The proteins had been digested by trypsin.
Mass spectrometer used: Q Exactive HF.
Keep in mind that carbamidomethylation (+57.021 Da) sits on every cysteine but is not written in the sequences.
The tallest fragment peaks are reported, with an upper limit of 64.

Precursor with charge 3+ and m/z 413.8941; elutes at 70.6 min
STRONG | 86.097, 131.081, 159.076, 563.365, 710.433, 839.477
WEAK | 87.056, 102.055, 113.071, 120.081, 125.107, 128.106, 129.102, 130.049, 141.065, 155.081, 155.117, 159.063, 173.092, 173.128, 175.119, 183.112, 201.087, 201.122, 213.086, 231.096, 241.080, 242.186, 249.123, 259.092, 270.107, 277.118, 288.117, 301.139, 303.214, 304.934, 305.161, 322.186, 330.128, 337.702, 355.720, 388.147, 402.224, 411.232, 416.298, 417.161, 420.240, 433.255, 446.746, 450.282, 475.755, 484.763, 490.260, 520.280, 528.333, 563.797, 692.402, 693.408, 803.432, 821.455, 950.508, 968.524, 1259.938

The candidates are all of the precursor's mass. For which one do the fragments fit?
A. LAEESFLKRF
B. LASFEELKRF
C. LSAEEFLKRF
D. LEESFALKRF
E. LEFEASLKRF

Select C (LSAEEFLKRF).

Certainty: 0.99
Assigned peaks: 322.19 (y2) | 450.28 (y3) | 563.37 (y4) | 710.43 (y5) | 355.72 (y5²⁺) | 839.48 (y6) | 420.24 (y6²⁺) | 968.52 (y7) | 484.76 (y7²⁺) | 520.28 (y8²⁺) | 563.80 (y9²⁺) | 201.12 (b2) | 305.16 (y2-NH3) | 433.26 (y3-NH3) | 693.41 (y5-NH3) | 411.23 (y6-H2O²⁺) | 950.51 (y7-H2O) | 475.76 (y7-H2O²⁺) | 183.11 (b2-H2O) | 173.13 (a2) | 131.08 (int SA-CO) | 141.07 (int SA-H2O) | 159.08 (int SA) | 173.09 (int AE-CO) | 201.09 (int AE) | 231.10 (int EE-CO) | 241.08 (int EE-H2O) | 242.19 (int LK) | 249.12 (int EF-CO) | 259.09 (int EE) | 270.11 (int SAE-H2O) | 277.12 (int EF) | 288.12 (int SAE) | 330.13 (int AEE) | 417.16 (int SAEE) | 86.10 (immonium L/I) | 102.06 (immonium E) | 120.08 (immonium F)